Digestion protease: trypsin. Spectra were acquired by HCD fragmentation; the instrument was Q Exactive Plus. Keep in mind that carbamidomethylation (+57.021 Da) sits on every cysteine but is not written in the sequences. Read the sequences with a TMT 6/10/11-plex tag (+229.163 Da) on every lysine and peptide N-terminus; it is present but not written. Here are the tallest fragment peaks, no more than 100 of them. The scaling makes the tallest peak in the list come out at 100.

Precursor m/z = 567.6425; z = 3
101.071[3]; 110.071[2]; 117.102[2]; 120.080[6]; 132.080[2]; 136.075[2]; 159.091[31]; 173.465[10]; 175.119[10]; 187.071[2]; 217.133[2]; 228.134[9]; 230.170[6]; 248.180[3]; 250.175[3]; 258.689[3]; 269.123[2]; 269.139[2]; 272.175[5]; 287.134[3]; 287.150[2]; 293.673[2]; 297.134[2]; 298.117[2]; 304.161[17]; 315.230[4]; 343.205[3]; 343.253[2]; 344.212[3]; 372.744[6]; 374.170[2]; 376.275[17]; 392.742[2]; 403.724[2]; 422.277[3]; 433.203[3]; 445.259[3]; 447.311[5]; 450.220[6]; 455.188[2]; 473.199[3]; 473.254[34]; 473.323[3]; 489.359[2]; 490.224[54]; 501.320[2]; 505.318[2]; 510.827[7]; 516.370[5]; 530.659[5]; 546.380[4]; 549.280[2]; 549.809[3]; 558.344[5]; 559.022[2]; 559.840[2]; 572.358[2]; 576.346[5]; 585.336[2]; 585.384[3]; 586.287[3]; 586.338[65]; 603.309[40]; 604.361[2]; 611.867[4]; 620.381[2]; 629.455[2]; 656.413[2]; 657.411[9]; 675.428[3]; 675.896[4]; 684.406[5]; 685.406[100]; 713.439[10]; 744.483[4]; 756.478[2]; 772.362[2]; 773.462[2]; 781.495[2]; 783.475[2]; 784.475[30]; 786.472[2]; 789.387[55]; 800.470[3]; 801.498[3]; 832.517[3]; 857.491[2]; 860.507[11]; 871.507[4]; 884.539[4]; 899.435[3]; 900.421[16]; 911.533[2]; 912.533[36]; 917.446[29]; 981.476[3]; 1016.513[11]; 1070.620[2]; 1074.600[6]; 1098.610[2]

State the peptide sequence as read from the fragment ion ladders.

For the precursor at m/z 567.6425 in charge state 3+, the neutral mass is 1699.906 Da.

y ladder, read from the C-terminal end, beginning with water plus a proton (19.018):
y1 175.119: +156.101 = R
y2 304.161: +129.042 = E
y3 433.203: +129.042 = E
y4 490.224: +57.021 = G
y5 603.309: +113.085 = L/I
y6 789.387: +186.078 = W
y7 917.446: +128.059 = Q
y8 1016.513: +99.067 = V
Last y -> MH+ (whole peptide): 684.40 = a gap of unknown composition

Start at 1.007 (a proton) and follow the b series from the N-terminus:
b1 344.212: +343.205 = N with the terminal +229.16
b2 473.254: +129.042 = E
b3 586.338: +113.084 = L/I
b4 685.406: +99.068 = V
b5 784.475: +99.069 = V
b6 912.533: +128.058 = Q
b7 1098.610: +186.077 = W

The spectrum matches NELVVQWIGEER, whose calculated mass is 1699.910 Da. The steps do not tell L from I, so the letters chosen there are not shown by the ladders.

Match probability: 99%
Assignments: 101.071 imm. Q | 159.091 imm. W | 175.119 y(1) | 187.071 int GE | 228.134 int VQ | 230.170 intact tag | 287.134 y(2)-NH3 | 304.161 y(2) | 344.212 b(1) | 433.203 y(3) | 445.259 a(2) | 450.220 y(7)-H2O^2+ | 473.199 y(4)-NH3 | 473.254 b(2) | 490.224 y(4) | 558.344 a(3) | 586.287 y(5)-NH3 | 586.338 b(3) | 603.309 y(5) | 657.411 a(4) | 685.406 b(4) | 756.478 a(5) | 772.362 y(6)-NH3 | 784.475 b(5) | 789.387 y(6) | 884.539 a(6) | 899.435 y(7)-H2O | 900.421 y(7)-NH3 | 912.533 b(6) | 917.446 y(7) | 1016.513 y(8) | 1070.620 a(7) | 1098.610 b(7)